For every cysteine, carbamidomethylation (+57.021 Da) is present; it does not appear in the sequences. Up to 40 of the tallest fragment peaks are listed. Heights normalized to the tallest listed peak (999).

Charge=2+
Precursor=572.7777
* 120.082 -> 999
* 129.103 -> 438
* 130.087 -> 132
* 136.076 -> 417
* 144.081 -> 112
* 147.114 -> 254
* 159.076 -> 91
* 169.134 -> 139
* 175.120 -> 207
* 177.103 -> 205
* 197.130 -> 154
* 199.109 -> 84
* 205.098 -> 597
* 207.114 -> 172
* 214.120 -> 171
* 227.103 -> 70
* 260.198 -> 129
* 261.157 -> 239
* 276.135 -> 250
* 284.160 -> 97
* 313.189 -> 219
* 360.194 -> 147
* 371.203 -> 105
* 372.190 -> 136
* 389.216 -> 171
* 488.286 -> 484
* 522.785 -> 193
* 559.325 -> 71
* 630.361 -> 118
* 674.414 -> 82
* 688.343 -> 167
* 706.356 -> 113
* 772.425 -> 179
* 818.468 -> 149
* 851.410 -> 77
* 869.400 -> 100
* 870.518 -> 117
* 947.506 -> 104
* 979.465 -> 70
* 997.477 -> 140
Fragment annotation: y1 (147.11), y3 (261.16), y4 (389.22), y5 (488.29), y6 (706.36), y9 (997.48), b2 (205.10), b3 (276.14), y1-H2O (129.10), y1-NH3 (130.09), y4-H2O (371.20), y4-NH3 (372.19), a2 (177.10), imm. F (120.08), imm. Y (136.08)
ID: FGAYW[+31.9898]VQGGK
Confidence in the match: highly likely
Alternatives: none
Modified residues: dioxidation on W5; Intensity explained: 59%; Residues the ladder does not order: none

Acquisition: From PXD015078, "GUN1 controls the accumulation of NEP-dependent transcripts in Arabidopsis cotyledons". The sample material stems from Arabidopsis thaliana. Recorded for this sample: strain: Col-0; genotype: wild type; material: seedlings (cotyledons); treatment: lincomycin; time: 6 days after sowing; extract: soluble protein fraction. enzyme=trypsin. Recorded on Q Exactive.